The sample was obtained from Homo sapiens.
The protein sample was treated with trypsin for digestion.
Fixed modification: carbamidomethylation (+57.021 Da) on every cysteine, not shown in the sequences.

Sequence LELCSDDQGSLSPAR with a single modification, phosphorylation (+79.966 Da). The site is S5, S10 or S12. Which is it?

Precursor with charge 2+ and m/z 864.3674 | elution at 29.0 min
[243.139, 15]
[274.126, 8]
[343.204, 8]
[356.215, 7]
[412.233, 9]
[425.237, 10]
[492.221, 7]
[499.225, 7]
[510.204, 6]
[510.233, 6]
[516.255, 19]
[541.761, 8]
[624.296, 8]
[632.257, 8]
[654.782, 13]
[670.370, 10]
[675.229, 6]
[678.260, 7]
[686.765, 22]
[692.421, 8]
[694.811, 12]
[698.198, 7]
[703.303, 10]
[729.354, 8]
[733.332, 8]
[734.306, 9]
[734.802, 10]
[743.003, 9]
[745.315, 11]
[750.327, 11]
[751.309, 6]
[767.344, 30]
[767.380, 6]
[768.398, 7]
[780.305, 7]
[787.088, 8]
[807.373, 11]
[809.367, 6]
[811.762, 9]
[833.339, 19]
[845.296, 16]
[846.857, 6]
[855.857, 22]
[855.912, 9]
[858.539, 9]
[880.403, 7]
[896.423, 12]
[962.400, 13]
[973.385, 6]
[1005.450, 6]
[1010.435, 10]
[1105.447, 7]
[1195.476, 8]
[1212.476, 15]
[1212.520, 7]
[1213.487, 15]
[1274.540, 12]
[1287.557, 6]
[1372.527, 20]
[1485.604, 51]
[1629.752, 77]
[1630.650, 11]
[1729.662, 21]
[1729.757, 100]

The modification sits at S12, so the peptide is LELCSDDQGSLS[Phospho]PAR. Compatible with y4 at 510.204 and b10 at 1105.447: S12. Not compatible: S10. The assignment to S12 agrees with y7 at 767.344, b7 at 833.339 and y9 at 1010.435, while the assignment to S5 does not.

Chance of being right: 99%
Matched peaks: 343.204 y3, 510.204 y4, 767.344 y7, 1010.435 y9, 1212.476 y11, 1372.527 y12, 686.765 y12(2+), 1485.604 y13, 243.139 b2, 356.215 b3, 516.255 b4, 833.339 b7, 1105.447 b10, 412.233 y4-98, 750.327 y7-17, 1195.476 y11-17, 1274.540 y12-98, 678.260 y12-17(2+), 734.306 y13-18(2+), 734.802 y13-17(2+), 1287.557 b12-98, 855.857 parent-17(2+), 1213.487 y11 isotope